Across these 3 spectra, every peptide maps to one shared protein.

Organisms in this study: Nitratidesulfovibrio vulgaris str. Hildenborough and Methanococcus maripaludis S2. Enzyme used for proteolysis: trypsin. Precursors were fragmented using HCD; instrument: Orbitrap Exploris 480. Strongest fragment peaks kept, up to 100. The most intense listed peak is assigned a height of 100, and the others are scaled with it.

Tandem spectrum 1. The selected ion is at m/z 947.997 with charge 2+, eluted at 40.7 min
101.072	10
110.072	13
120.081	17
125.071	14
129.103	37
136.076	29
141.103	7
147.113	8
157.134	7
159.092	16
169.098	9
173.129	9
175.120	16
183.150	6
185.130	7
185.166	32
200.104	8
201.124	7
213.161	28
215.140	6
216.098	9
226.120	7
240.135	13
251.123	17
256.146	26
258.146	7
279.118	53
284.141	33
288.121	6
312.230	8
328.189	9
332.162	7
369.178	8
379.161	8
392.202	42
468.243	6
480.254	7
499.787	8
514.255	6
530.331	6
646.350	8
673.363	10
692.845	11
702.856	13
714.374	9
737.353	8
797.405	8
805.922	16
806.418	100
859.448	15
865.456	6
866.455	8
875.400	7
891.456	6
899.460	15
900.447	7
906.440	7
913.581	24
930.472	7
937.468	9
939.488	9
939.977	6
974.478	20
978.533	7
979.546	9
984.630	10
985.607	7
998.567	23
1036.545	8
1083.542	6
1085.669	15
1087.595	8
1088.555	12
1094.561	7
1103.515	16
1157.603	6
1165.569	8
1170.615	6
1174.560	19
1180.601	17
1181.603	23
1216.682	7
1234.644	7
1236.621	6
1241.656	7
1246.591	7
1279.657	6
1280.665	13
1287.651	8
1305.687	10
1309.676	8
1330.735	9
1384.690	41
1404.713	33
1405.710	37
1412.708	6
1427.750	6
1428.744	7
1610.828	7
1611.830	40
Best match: FMLVPAAEVEYDAAAVAK (confidence 0.90)
Assignments:
279.12 b(2)
392.20 b(3)
129.10 y(1)-H2O
1405.71 y(14) isotope
1404.71 y(14)
136.08 imm(Y)
251.12 a(2)
120.08 imm(F)
859.45 b(8)
240.14 PAA internal
702.86 y(14)++
937.47 y(9)
939.49 precursor-NH3++
1036.55 y(10)
369.18 PAAE internal
147.11 y(1)
1165.57 y(11)
201.12 y(2)-NH3
1236.62 y(12)
530.33 y(6)
865.46 y(17)-H2O++

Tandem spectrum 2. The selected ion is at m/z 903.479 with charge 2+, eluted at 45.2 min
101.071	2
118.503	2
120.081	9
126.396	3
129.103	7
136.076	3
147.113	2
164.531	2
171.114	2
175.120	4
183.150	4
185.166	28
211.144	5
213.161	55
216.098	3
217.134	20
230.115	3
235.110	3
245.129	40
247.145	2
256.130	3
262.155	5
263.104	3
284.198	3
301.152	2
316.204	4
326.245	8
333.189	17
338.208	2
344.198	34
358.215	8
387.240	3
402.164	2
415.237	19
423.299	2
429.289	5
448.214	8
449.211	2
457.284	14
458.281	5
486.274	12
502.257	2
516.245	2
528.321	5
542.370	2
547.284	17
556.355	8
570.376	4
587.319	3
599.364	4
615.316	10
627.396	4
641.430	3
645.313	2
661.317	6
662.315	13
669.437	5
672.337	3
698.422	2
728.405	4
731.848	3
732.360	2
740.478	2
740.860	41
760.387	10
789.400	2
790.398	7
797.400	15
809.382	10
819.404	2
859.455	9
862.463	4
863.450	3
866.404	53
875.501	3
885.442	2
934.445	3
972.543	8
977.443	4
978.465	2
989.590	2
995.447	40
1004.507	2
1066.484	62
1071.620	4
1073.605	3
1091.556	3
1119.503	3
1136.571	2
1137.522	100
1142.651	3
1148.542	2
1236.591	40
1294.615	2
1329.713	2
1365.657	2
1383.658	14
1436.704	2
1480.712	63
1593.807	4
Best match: LVLPFVAAEGFDVDASR (confidence 0.99)
Assignments:
1137.52 y(11)
1480.71 y(14)
1066.48 y(10)
213.16 b(2)
866.40 y(8)
740.86 y(14)++
995.45 y(9)
1236.59 y(12)
245.13 PF internal
344.20 PFV internal
185.17 a(2)
217.13 PF-CO internal
415.24 PFVA internal
333.19 y(3)
547.28 y(5)
797.40 y(15)++
1383.66 y(13)
457.28 VLPF internal
662.32 y(6)
486.27 PFVAA internal
809.38 y(7)
615.32 PFVAAE internal
120.08 imm(F)
358.22 LPF internal
448.21 y(4)
326.25 b(3)
211.14 LP internal
669.44 b(6)
262.16 y(2)
1593.81 y(15)
175.12 y(1)
183.15 LP-CO internal
977.44 y(9)-H2O
731.85 y(14)-H2O++
1119.50 y(11)-H2O
423.30 b(4)
171.11 VA internal
1365.66 y(13)-H2O
247.15 FV internal
740.48 b(7)
Probable co-eluting peptide: DFIKNMITGASQADAAVLVVNVDDAK, 3+, precursor 902.47. Ions: y(1) 147.11, b(2) 263.10, y(6) 661.32, y(7) 760.39, y(8) 859.46, y(9) 972.54, b(10) 1091.56, y(11) 1142.65

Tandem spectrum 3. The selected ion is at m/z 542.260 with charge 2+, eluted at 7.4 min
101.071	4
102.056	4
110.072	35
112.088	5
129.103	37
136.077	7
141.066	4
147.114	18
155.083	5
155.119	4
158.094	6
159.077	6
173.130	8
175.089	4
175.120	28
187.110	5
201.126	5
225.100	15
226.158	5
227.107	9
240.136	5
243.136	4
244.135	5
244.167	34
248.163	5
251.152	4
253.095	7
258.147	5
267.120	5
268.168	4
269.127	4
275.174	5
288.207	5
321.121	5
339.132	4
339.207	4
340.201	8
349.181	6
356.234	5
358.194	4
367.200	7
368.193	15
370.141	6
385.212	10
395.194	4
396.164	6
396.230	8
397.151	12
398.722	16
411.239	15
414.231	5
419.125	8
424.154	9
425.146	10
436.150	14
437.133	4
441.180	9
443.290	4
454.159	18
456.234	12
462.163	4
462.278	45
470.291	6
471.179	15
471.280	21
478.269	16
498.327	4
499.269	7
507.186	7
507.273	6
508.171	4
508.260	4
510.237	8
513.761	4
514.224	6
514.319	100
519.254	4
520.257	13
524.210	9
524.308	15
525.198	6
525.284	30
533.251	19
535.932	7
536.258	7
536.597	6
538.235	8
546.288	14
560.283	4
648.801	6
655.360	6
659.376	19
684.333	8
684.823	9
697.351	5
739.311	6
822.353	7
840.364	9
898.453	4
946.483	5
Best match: GDDHLSNTPK (confidence 0.99)
Assignments:
129.10 y(1)-H2O
110.07 imm(H)
244.17 y(2)
659.38 y(6)
533.25 precursor-H2O++
147.11 y(1)
398.72 y(7)++
546.29 y(5)
456.23 y(8)++
397.15 a(4)
425.15 b(4)
840.36 b(8)
510.24 a(5)
538.24 b(5)
822.35 b(8)-H2O
739.31 b(7)
226.16 y(2)-H2O

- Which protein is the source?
  Glutamate--tRNA ligase (gltX, Q728Q1, Nitratidesulfovibrio vulgaris).

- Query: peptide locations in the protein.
  GDDHLSNTPK (199-208), LVLPFVAAEGFDVDASR (321-337), FMLVPAAEVEYDAAAVAK (361-378).

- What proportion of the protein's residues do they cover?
  They cover 10% of the protein, 45 of its 463 residues.